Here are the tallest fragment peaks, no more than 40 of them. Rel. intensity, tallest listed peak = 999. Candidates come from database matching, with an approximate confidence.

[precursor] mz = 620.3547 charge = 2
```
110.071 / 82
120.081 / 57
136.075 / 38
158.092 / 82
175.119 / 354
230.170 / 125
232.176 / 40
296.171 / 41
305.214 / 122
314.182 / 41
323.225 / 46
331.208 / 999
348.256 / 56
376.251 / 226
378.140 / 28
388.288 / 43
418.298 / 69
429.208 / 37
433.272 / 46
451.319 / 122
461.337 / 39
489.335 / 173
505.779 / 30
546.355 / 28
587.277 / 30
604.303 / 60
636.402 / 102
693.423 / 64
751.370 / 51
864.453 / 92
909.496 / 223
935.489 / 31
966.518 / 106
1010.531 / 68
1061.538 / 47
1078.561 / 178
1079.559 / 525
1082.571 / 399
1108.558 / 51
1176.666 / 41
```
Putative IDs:
- [+304.2071]-ALFGTDGVR	very high
Modifications: a TMTpro tag on the N-terminus
Elemental formula: C49[13C]7H91N13[15N]2O16
Precursor mass error: +0.4 ppm
Intensity explained: 58%
Cleavages seen: 7 of 8
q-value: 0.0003
Species: Mus musculus
Annotation:
m/z 331.208: y3
m/z 175.119: y1
m/z 376.251: b1
m/z 909.496: b6
m/z 489.335: b2
m/z 305.214: tag ion
m/z 966.518: b7
m/z 636.402: b3
m/z 864.453: y8
m/z 158.092: y1-NH3
m/z 693.423: b4
m/z 604.303: y6
m/z 120.081: Imm-F
m/z 348.256: a1
m/z 751.370: y7
m/z 314.182: y3-NH3
m/z 461.337: a2
m/z 429.208: y4-NH3
m/z 587.277: y6-NH3

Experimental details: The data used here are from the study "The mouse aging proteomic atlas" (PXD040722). The biological source of the sample is Mus musculus. Recorded for this sample: strain: C57BL/6J; genotype: wild type; mixed in run: ages 6, 15, 24 and 30 months. Protein cleavage by trypsin. Recorded on Orbitrap Fusion Lumos.